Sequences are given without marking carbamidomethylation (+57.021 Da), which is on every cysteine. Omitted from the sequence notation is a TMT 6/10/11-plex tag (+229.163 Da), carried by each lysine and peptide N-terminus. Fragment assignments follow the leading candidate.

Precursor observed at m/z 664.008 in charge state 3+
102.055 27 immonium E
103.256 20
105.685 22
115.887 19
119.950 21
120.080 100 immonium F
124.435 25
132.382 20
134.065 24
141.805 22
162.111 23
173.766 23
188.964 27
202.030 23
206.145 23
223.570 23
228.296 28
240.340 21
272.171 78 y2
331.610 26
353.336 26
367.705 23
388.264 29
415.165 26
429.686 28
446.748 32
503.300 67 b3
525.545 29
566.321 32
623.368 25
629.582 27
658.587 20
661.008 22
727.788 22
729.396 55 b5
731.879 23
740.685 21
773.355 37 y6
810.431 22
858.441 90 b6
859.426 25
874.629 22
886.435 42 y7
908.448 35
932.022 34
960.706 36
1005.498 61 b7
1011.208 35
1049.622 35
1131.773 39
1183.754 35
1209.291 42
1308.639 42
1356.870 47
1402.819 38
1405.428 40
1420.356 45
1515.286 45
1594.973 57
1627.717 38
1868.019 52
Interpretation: SVSPEEFVIEWGEPR, probability 99%
Modified residues: only the fixed ones | Elemental formula: C88[13C]4H137N20[15N]O28 | Calculated mass: 1989.0046 Da | Share of listed intensity explained: 27% | Protein match: Fibronectin type-III domain-containing protein (MGAL_10B018343, A0A8B6G0F8) | Protein positions: 1257-1271 | Organism: Mytilus galloprovincialis | Measured neutral mass: 1989.002 Da | Residues the ladder does not order: S1-S3, P4-E5, E10-E13, P14-R15

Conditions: The analysed material came from Mytilus galloprovincialis. The sample: run type: fraction series; material: gills; mixed conditions: control, solvent control (acetone) and TDCPP 10 µg/L at 7 and 28 days; extract: high pH reversed-phase peptide fraction; fraction: fraction 4. The enzyme used for digestion was trypsin. Instrument: LTQ Orbitrap Elite.